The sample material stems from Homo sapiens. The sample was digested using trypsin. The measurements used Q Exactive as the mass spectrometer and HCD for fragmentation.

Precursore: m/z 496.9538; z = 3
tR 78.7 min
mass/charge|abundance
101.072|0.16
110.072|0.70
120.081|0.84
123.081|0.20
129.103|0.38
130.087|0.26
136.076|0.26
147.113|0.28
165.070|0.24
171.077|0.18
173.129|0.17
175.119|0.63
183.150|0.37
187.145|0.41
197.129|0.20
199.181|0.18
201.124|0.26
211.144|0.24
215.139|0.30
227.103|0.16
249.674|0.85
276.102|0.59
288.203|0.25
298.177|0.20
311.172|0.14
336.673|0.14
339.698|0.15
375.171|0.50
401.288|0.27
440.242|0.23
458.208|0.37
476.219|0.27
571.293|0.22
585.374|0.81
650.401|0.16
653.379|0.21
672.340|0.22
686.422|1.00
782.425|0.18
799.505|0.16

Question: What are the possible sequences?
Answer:
#1 M(ox)QVTITLTSPIIR - 99%

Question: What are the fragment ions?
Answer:
101.072 → Imm-Q
173.129 → internal-VT-CO
175.119 → y1+
183.150 → internal-PI-CO
187.145 → internal-TI-CO
197.129 → internal-TI-H2O
201.124 → internal-VT
211.144 → internal-PI
215.139 → internal-TI
249.674 → y4++
276.102 → b2+
288.203 → y2+
298.177 → internal-SPI
311.172 → b3-CH4SO+
375.171 → b3+
401.288 → y3+
458.208 → b4-H2O+
476.219 → b4+
571.293 → b5-H2O+
585.374 → y5+
672.340 → b6-H2O+
686.422 → y6+
799.505 → y7+

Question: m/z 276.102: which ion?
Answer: The ion observed at m/z 276.102 is b2+. It represents the first 2 residues (MQ), charge 1+.

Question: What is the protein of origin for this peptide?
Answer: Zinc finger RNA-binding protein (ZFR, Q96KR1), residues 861 to 873.

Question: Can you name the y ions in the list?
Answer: y1, y2, y3, y4, y5, y6 and y7.